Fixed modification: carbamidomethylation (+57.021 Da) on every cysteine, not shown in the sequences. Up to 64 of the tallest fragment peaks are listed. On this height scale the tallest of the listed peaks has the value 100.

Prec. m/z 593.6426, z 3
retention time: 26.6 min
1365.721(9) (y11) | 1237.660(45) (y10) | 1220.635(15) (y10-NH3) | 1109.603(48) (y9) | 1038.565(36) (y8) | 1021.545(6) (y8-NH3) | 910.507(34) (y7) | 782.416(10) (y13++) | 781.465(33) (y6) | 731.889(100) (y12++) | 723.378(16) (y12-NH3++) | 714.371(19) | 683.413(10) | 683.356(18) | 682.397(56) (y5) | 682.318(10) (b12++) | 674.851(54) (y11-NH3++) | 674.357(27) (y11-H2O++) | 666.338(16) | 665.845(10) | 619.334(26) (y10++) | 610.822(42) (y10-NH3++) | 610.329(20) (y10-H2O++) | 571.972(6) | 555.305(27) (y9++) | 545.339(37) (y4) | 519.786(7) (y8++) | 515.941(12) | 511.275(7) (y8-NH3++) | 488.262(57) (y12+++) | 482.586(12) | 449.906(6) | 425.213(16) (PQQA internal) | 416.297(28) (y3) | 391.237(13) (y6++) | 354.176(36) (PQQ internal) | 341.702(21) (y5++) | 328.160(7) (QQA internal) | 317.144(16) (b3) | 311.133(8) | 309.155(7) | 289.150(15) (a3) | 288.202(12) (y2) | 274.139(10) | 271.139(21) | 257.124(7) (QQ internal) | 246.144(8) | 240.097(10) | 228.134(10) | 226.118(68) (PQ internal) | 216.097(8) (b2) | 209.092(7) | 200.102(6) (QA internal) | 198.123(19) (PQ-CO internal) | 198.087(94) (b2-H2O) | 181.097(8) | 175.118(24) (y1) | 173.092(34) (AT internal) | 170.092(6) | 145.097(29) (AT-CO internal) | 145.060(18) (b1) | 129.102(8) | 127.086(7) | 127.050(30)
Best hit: [Carbamyl]-TATPQQAQEVHEKLR
Probability: 99%
Molecular formula: C74H123N25O26; Monoisotopic mass: 1777.9071 Da; Intensity explained: 83%; From protein: Triosephosphate isomerase (TPI1, P60174)

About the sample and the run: Taxon: Homo sapiens. Recorded for this sample: clinical group: histologically normal; time: fetal; material: testis; extract: basic reversed-phase peptide fractionation; method: basic reversed-phase fractionation, LTQ Orbitrap Elite; fraction: 12. Enzymatic digestion was performed using trypsin. Fragmentation | HCD.